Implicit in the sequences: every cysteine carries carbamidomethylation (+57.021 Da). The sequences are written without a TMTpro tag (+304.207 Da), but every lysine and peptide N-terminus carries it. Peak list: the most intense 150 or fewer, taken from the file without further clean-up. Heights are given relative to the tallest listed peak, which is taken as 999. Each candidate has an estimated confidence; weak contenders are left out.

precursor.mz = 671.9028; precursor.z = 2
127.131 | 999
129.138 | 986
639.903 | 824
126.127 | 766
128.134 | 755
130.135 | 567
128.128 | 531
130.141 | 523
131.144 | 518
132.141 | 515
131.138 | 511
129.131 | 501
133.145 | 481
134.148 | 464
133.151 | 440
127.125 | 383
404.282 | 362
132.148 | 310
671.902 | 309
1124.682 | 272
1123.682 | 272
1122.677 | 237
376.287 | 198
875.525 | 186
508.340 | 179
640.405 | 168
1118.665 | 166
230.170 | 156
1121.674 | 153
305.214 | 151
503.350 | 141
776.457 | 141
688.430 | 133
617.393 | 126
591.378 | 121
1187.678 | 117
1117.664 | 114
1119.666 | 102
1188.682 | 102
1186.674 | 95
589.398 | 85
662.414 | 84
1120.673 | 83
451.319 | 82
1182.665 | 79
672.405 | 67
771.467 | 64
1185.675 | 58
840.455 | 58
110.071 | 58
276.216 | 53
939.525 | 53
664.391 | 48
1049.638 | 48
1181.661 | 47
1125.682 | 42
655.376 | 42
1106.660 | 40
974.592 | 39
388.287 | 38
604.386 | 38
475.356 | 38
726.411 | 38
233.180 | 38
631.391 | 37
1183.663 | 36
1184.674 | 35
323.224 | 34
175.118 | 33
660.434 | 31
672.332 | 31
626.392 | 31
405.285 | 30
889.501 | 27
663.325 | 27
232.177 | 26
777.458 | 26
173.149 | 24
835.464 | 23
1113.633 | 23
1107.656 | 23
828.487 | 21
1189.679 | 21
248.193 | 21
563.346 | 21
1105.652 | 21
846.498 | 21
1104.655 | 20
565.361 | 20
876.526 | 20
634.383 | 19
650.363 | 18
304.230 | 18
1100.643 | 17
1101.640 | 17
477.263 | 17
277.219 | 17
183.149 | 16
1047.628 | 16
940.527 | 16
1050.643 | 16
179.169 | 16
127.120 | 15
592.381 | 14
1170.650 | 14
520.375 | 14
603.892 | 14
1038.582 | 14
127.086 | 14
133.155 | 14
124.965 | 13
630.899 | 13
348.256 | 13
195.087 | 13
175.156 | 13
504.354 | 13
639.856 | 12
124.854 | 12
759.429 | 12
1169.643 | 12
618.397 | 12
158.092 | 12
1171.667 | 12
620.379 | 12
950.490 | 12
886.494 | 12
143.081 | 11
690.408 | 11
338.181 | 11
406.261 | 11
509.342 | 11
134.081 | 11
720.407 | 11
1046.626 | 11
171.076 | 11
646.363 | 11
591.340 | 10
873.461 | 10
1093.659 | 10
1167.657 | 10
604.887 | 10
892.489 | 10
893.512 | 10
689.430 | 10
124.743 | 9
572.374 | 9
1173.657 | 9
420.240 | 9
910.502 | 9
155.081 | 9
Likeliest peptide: VVNAM(ox)GK
Probability: 99%
Close rivals: nothing close
Modified residues: oxidation on M5
Molecular formula: C46[13C]14H105N11[15N]4O16S
Precursor error: -1.9 ppm
Bonds covered: 6 of 6
Observed mass: 1341.791 Da
Order not fixed by the main ion series: none
Explained peaks:
451.319	y1
508.340	y2
655.376	y3
726.411	y4
840.455	y5
939.525	y6
404.282	b1
503.350	b2
617.393	b3
688.430	b4
835.464	b5
892.489	b6
591.378	y3-CH4SO
662.414	y4-CH4SO
776.457	y5-CH4SO
875.525	y6-CH4SO
771.467	b5-CH4SO
828.487	b6-CH4SO
376.287	a1
475.356	a2
589.398	a3
660.434	a4
639.903	parent-CH4SO++
671.902	parent++
305.214	tag ion
126.127	reporter ion
127.120	reporter ion
127.125	reporter ion
127.131	reporter ion
128.128	reporter ion
128.134	reporter ion
129.131	reporter ion
129.138	reporter ion
130.135	reporter ion
130.141	reporter ion
131.138	reporter ion
131.144	reporter ion
132.141	reporter ion
132.148	reporter ion
133.145	reporter ion
133.151	reporter ion
133.155	reporter ion
134.148	reporter ion
405.285	b1 iso1
504.354	b2 iso1
509.342	y2 iso1
592.381	y3-CH4SO iso1
618.397	b3 iso1
640.405	parent-CH4SO++ iso1
672.405	parent++ iso1
689.430	b4 iso1
777.458	y5-CH4SO iso1
876.526	y6-CH4SO iso1
940.527	y6 iso1

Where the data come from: The sample material stems from Homo sapiens. Peptides were produced with trypsin as the protease. Fragmentation: HCD; instrument: Orbitrap Exploris 480.